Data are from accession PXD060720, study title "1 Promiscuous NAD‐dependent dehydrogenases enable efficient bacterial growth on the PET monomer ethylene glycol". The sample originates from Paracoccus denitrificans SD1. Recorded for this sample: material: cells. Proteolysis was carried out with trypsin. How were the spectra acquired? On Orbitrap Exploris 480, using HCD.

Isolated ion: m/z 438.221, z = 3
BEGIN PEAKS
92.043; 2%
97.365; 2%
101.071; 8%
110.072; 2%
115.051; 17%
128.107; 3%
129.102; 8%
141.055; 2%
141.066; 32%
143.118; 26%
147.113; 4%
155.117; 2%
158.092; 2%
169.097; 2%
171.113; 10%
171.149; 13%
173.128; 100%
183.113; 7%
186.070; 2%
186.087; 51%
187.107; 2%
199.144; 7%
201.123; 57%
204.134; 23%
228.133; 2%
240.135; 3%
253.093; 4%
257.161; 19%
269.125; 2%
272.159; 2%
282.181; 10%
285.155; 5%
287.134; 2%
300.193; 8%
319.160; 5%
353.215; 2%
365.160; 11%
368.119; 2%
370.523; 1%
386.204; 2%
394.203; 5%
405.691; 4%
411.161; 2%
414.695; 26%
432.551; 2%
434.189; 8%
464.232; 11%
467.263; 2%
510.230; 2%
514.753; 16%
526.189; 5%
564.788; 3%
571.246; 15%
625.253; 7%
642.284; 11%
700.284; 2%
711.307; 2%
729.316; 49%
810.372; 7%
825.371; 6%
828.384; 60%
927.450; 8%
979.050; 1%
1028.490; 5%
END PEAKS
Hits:
#1 GGAVTVVSAHDDGK: 99%
Mods: none; Monoisotopic mass: 1311.6419 Da; Backbone bonds with an ion: 12 of 13; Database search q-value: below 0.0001; Species: Paracoccus denitrificans; Neutral mass: 1311.641 Da
Identified fragments: 110.072 is immonium H | 115.051 is b2 | 129.102 is y1-H2O | 143.118 is internal AV-CO | 147.113 is y1 | 158.092 is a3 | 171.113 is internal AV | 171.149 is internal VV-CO | 173.128 is internal VT-CO | 183.113 is internal VT-H2O | 186.087 is b3 | 187.107 is y2-NH3 | 199.144 is internal VV | 201.123 is internal VT | 204.134 is y2 | 228.133 is internal GAV | 253.093 is internal HD | 257.161 is a4 | 272.159 is internal AVT | 282.181 is internal VTV-H2O | 285.155 is b4 | 300.193 is internal VTV | 319.160 is y3 | 365.160 is y7²⁺ | 368.119 is internal HDD | 386.204 is b5 | 405.691 is y8-H2O²⁺ | 411.161 is internal SAHD | 414.695 is y8²⁺ | 434.189 is y4 | 464.232 is y9²⁺ | 467.263 is b6-H2O | 514.753 is y10²⁺ | 571.246 is y5 | 625.253 is y6-NH3 | 642.284 is y6 | 711.307 is y7-H2O | 729.316 is y7 | 810.372 is y8-H2O | 828.384 is y8 | 927.450 is y9 | 1028.490 is y10